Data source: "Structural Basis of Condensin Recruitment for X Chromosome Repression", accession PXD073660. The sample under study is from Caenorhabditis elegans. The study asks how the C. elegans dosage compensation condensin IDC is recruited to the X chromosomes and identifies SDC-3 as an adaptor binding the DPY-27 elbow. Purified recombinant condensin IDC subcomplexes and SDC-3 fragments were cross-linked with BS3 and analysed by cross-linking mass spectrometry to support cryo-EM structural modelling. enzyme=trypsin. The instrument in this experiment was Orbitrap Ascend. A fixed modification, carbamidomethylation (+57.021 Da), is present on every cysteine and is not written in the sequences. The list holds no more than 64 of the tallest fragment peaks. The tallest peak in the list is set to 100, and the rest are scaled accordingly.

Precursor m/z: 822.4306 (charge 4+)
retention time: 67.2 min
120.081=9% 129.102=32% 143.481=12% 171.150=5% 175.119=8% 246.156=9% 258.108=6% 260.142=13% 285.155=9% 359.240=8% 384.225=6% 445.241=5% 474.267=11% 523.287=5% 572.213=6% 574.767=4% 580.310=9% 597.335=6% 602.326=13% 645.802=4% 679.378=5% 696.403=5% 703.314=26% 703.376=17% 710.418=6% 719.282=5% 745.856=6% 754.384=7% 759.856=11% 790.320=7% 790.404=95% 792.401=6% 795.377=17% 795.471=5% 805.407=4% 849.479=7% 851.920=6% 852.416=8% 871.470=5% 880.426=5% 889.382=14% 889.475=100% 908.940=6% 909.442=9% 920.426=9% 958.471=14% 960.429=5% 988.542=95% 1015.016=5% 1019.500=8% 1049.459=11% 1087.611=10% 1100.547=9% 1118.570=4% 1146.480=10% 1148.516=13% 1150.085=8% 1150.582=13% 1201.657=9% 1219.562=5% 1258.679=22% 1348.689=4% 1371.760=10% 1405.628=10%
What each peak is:
175.119,y1
246.156,y2
359.240,y3
474.267,y4
602.326,y5
703.376,y6
790.404,y7
889.475,y8
445.241,y8²⁺
988.542,y9
1087.611,y10
1201.657,y11
1258.679,y12
1371.760,y13
849.479,y17²⁺
260.142,b2
1049.459,b9
1148.516,b10
574.767,b10²⁺
1219.562,b11
645.802,b12²⁺
1405.628,b13
703.314,b13²⁺
759.856,b14²⁺
795.377,b15²⁺
851.920,b16²⁺
880.426,b17²⁺
908.940,b18²⁺
958.471,b19²⁺
1015.016,b20²⁺
1100.547,b22²⁺
1150.085,b23²⁺
871.470,y8-H2O
258.108,internal EQ
285.155,internal LGN
384.225,internal VLGN
572.213,internal PGCEQ
719.282,internal PGCEQF
120.081,imm. F
852.416,b16²⁺+i
909.442,b18²⁺+i
1150.582,b23²⁺+i
Rank 1: MKPGCEQFAVAADIALGGVLGNVVVSTQDIAR, 99%
Modifications: only the fixed ones
Formula: C142H236N40O45S2
Calculated mass: 3285.6850 Da
Intensity explained: 79%
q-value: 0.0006
Protein match: Mitotic chromosome and X-chromosome-associated protein mix-1 (mix-1, Q09591)
Position in protein: 537-568
Protein's organism: Caenorhabditis elegans
Precursor neutral mass: 3285.693 Da
Residues the ladder does not order: M1-K2, P3-A9